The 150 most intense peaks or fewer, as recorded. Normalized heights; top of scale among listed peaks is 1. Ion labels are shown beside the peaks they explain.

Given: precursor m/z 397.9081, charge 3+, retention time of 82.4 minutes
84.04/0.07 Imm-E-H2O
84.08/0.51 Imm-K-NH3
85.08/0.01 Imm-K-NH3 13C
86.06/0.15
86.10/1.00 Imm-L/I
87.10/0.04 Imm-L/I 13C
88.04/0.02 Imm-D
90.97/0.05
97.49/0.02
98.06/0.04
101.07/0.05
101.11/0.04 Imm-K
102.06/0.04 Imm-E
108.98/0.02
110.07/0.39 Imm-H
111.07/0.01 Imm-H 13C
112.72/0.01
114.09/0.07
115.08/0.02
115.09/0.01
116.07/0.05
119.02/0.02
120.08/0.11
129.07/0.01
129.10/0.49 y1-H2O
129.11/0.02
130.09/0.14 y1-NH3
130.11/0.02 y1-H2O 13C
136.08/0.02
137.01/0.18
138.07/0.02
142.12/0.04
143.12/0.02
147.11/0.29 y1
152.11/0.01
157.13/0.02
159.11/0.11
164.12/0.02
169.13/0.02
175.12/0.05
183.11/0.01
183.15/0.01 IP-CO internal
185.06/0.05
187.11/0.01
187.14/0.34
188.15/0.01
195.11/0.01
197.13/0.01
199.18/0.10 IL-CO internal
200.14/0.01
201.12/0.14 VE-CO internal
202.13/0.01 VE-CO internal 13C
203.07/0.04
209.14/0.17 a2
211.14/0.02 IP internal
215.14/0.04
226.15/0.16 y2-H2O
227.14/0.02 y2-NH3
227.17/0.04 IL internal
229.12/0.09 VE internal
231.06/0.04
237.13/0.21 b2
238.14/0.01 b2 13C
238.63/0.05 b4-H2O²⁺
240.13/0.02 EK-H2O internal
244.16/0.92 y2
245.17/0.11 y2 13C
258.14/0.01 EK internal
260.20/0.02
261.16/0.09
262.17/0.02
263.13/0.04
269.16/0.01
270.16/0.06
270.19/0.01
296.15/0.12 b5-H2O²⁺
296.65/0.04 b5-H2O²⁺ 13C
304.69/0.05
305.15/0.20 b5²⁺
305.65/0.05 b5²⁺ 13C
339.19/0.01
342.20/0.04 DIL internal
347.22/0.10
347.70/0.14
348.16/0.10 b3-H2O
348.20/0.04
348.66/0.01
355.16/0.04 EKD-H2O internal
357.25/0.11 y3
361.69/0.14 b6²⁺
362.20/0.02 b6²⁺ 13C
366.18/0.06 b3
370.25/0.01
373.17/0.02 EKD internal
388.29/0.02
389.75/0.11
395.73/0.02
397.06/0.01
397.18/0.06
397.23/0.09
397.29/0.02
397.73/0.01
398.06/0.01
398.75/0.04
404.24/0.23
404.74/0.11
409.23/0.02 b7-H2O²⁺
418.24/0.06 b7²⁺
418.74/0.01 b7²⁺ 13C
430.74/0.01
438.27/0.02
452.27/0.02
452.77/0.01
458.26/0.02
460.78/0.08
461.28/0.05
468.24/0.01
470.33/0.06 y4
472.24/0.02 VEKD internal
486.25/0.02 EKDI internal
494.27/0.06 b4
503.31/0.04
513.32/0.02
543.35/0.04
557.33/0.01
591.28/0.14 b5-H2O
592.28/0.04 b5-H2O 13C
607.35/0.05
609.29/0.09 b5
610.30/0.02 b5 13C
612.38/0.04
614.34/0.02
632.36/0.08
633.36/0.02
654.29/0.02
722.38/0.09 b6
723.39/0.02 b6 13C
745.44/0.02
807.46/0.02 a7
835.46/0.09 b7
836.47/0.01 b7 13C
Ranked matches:
1. HVEKDILIPK (0.99)
Modified residues: none
Formula: C55H94N14O15
Precursor error: +0.1 ppm
Intensity explained: 65%
Backbone bonds with an ion: 8 of 9
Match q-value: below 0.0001
Neutral mass: 1190.702 Da
Order not fixed by the main ion series: H1-V2
Probable second peptide in the scan: TIDDLEDKLK/3 at m/z 397.22, with 215.14 is b2, 260.20 is y2, 388.29 is y3, 503.31 is y4, 632.36 is y5, 745.44 is y6

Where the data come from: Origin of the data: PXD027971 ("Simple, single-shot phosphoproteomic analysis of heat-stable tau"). Organisms in this study: Macaca mulatta and Rattus norvegicus. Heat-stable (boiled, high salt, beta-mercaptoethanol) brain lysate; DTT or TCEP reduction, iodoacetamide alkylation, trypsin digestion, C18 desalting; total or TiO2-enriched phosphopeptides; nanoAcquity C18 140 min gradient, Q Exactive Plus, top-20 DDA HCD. Experimental condition: material: dorsolateral prefrontal cortex; time: 25.3 years of age; age group: aged; extract: heat-stable fraction, total lysate (unenriched). enzyme=trypsin.